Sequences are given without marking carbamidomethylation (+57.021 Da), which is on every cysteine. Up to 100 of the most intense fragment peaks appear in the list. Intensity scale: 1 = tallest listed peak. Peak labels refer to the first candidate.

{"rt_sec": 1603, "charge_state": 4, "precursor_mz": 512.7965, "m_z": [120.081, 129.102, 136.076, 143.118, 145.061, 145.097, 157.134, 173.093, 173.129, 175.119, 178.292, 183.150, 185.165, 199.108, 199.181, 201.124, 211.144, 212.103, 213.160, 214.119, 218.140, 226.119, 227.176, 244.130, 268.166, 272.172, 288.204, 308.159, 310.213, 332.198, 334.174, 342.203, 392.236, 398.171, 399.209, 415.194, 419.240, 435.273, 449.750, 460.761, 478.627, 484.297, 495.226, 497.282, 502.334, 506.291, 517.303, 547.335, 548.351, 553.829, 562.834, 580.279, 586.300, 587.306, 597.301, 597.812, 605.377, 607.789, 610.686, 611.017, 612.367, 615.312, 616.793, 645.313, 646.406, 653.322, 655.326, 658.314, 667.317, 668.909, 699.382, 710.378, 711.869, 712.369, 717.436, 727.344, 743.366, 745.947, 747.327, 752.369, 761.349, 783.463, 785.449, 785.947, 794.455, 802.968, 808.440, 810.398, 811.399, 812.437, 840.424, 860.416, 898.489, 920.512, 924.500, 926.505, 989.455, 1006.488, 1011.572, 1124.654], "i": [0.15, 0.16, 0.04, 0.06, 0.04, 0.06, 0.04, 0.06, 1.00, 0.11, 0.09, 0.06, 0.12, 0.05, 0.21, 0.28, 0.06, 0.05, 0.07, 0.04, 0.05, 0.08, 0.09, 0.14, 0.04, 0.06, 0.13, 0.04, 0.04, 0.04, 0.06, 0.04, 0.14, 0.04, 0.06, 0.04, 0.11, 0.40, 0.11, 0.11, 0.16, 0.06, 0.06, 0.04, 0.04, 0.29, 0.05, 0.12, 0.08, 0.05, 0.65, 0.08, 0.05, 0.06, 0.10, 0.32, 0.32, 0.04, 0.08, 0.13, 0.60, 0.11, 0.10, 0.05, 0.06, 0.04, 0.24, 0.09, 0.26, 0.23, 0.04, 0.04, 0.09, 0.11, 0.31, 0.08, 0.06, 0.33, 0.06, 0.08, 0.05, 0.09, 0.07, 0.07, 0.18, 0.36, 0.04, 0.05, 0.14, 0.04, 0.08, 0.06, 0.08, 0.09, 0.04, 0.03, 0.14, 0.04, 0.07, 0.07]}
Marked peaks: y1 = 175.119; y2 = 272.172; y3 = 419.240; y4 = 547.335; y5 = 646.406; y6 = 783.463; y6++ = 392.236; y7 = 898.489; y7++ = 449.750; y8 = 1011.572; y8++ = 506.291; y9 = 1124.654; y9++ = 562.834; y10++ = 612.367; y11++ = 668.909; y12++ = 717.436; y12+++ = 478.627; y13++ = 745.947; y14++ = 802.968; b2 = 201.124; b7 = 615.312; b8 = 712.369; y8-H2O++ = 497.282; y9-H2O++ = 553.829; y14-NH3++ = 794.455; b7-H2O = 597.301; a2 = 173.129; internal SG = 145.061; internal PL-CO = 183.150; internal LV-CO = 185.165; internal IL-CO = 199.181; internal PL = 211.144; internal LV = 213.160; internal VN = 214.119; internal VSG-H2O = 226.119; internal IL = 227.176; internal VSG = 244.130; internal GPL = 268.166; internal PLV = 310.213; internal ILD = 342.203; imm. F = 120.081
Candidate peptides: {"TVSGVNGPLVILDHVKFPR": "high, 99%"}
Chemical formula: C94H154N26O25; Theoretical neutral mass: 2047.1578 Da; Precursor error: -0.5 ppm; Intensity explained: 58%; Cleavages seen: 15 of 18; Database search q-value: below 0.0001; Source protein: V-type proton ATPase subunit B, brain isoform (Atp6v1b2, P62814); Residues: 49-67; Protein's organism: Mus musculus
Probable co-eluting peptide: AIRDMCLEKDTLGLFLR (4+), giving y2 = 288.204; y3 = 435.273; y5 = 605.377; b6 = 747.327; b7 = 860.416; b8 = 989.455

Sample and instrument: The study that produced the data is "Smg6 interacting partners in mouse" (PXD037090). Sample from Mus musculus. The sample: material: chromatoid body from testis; genotype: control (Smg6 floxed, Ngn3-Cre negative); extract: DDX4 immunoprecipitation (chromatoid body isolation). Protease: trypsin. The peptide ions were fragmented by HCD; the mass spectrometer was LTQ Orbitrap Elite.